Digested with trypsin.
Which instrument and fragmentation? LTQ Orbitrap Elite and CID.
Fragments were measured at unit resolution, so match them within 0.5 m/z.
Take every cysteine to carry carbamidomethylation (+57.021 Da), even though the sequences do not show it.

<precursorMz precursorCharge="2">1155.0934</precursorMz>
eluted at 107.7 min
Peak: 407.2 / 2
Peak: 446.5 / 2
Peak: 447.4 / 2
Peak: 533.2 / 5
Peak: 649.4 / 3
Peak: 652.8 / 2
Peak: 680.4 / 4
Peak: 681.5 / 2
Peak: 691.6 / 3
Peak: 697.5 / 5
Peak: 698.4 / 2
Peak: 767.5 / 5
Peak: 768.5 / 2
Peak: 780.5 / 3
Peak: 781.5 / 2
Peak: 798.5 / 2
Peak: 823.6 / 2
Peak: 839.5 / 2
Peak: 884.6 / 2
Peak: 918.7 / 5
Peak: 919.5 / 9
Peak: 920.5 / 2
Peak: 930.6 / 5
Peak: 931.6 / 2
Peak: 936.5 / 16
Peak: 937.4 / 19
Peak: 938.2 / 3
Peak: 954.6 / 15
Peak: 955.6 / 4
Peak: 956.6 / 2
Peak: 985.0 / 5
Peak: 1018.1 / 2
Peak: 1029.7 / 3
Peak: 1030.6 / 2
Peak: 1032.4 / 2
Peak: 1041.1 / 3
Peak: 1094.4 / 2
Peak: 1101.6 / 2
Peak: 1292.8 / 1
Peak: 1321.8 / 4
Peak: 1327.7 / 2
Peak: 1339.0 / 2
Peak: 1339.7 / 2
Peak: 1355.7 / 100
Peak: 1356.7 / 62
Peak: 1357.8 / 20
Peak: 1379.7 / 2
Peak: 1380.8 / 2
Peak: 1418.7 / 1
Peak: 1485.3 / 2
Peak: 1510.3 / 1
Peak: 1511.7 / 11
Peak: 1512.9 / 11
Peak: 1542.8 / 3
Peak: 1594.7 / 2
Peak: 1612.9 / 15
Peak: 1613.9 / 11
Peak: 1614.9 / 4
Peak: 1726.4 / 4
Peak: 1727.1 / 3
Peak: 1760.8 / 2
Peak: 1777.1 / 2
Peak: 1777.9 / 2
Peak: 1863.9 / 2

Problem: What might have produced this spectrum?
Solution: DILNQITK[+27.9949]PNDVYSFSLASR - high, 90%

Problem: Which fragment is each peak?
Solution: [(446.5, "y4"), (533.2, "y5"), (697.5, "b6"), (698.4, "b6+i"), (767.5, "y7"), (768.5, "y7+i"), (780.5, "b7-H2O"), (798.5, "b7"), (918.7, "y16-H2O^2"), (930.6, "y8"), (931.6, "y8+i"), (936.5, "b8-H2O"), (937.4, "b8-NH3"), (954.6, "b8"), (955.6, "b8+i"), (1029.7, "y9"), (1030.6, "y9+i"), (1041.1, "y18^2"), (1355.7, "y12"), (1356.7, "y12+i"), (1379.7, "b12"), (1380.8, "b12+i"), (1511.7, "y13"), (1542.8, "b13"), (1612.9, "y14"), (1613.9, "y14+i")]

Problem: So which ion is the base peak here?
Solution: m/z 1355.7 is due to y12, that is, the last 12 residues (PNDVYSFSLASR), charge 1+.

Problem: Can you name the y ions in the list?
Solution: y4, y5, y7, y8, y9, y12, y13, y14 and y18.

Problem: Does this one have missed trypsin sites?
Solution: Count: 0.

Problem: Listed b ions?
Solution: b6, b7, b8, b12 and b13.